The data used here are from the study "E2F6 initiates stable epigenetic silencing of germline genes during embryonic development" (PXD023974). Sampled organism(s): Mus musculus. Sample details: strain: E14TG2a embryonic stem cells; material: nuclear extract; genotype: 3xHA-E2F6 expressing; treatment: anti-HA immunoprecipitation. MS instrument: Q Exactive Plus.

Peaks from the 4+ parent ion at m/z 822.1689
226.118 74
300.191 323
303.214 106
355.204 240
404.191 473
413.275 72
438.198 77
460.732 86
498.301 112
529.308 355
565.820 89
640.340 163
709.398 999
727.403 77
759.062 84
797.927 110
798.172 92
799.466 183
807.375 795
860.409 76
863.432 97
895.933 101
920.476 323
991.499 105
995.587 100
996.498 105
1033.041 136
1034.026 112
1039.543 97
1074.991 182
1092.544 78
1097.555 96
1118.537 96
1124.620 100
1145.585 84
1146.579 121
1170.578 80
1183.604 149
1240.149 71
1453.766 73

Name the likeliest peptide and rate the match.
1. TVVIKEEPVETEVKEEPQETAIPT(+79.97)PEKR | firm

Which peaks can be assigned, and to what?
709.398: y6-H3PO4
807.375: y6
404.191: y6++
529.308: y4
300.191: b3
355.204: y6-H3PO4++
799.466: b7
1183.604: b21++
1033.041: b18++
1146.579: y20-H3PO4++
498.301: b9++
303.214: y2
991.499: y8
995.587: b9
1124.620: b10
1097.555: b19++
460.732: y7++
1092.544: y9
727.403: b13++
226.118: internal PQ
1453.766: b13
413.275: b4
1240.149: b22++

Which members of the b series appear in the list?
b3, b4, b7, b9, b10, b13, b18, b19, b21 and b22.

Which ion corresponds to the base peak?
Peak at m/z 709.398, assigned y6-H3PO4: the last 6 residues (PTPEKR), charge 1+ after loss of phosphoric acid.

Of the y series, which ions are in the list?
y2, y4, y6, y7, y8 and y9.